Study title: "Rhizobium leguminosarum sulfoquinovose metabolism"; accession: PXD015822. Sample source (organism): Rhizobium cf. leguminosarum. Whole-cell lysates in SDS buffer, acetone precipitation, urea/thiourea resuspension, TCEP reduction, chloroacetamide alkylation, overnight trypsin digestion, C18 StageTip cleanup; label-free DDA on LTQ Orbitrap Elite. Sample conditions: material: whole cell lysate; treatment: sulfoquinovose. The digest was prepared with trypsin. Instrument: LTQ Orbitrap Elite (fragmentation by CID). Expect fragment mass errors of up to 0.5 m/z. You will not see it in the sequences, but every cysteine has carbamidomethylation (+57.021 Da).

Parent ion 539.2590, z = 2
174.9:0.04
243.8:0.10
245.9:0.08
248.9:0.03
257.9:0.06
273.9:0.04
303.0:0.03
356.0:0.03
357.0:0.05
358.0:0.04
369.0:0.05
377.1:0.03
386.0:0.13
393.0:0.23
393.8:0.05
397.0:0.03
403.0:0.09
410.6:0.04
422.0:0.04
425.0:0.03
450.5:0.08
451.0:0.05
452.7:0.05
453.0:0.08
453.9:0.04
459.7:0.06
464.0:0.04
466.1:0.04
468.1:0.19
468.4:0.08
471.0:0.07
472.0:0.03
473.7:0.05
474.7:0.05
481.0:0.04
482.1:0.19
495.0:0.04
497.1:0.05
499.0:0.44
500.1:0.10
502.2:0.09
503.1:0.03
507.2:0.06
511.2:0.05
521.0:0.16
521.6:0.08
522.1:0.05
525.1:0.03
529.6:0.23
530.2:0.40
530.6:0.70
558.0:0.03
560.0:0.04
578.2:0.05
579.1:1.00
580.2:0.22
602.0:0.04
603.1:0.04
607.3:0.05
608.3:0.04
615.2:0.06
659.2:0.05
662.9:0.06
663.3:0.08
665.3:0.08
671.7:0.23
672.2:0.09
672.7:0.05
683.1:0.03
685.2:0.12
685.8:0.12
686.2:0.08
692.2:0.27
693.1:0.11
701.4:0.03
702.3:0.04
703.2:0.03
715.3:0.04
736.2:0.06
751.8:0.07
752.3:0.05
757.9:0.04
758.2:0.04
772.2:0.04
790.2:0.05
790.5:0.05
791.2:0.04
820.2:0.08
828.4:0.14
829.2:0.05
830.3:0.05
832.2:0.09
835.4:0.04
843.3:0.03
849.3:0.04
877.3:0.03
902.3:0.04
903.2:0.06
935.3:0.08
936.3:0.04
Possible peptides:
1. AADQIWM(ox)AR (prob. 99%)
Modifications: oxidation on M7; Chemical formula: C46H72N14O14S; Calculated monoisotopic mass: 1076.5073 Da; Backbone bonds with an ion: 7 of 8; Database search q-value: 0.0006; Order not shown by the fragments: none
Ion assignments: y(1) at 174.9, y(2) at 245.9, b(3) at 257.9, b(4)-NH3 at 369.0, b(4) at 386.0, y(3) at 393.0, y(3) 13C at 393.8, y(7)^2 at 468.1, b(5)-NH3 at 482.1, b(5) at 499.0, b(5) 13C at 500.1, p-H2O^2 at 530.2, y(4) at 579.1, y(4) 13C at 580.2, b(6) at 685.2, y(5) at 692.2, y(5) 13C at 693.1, y(6) at 820.2, b(7) at 832.2, b(8) at 903.2, y(7) at 935.3, y(7) 13C at 936.3